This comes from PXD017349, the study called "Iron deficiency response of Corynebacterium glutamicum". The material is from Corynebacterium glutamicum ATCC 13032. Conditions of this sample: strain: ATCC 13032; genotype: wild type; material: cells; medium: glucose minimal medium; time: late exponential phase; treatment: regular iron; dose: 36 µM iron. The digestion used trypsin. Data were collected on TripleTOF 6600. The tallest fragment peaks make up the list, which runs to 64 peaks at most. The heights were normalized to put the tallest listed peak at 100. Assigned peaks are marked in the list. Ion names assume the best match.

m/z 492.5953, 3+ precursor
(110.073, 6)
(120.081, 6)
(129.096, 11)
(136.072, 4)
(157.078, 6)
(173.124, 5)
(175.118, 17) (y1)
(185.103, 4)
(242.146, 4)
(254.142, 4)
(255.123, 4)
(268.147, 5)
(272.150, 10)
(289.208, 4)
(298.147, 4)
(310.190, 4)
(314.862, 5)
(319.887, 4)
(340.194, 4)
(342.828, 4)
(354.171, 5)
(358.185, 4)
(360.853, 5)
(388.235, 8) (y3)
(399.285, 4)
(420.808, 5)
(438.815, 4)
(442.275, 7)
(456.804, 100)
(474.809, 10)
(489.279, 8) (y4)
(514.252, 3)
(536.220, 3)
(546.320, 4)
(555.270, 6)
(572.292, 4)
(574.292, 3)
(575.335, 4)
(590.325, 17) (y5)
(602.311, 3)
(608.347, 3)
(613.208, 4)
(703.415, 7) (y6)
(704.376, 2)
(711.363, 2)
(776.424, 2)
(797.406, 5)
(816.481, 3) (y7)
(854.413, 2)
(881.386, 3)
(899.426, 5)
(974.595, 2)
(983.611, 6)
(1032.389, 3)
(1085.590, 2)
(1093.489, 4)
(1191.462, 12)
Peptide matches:
1. SDTPTSALITTVNR: 90%
Precursor error: +0.9 ppm | Matched intensity: 15% | Bond coverage: 6 of 13 | Protein match: Phosphate acetyltransferase (cgR_2656, A0AB72VE67) | Organism: Corynebacterium glutamicum | Neutral mass: 1474.764 Da | Order not fixed by the main ion series: S1-A7, V12-N13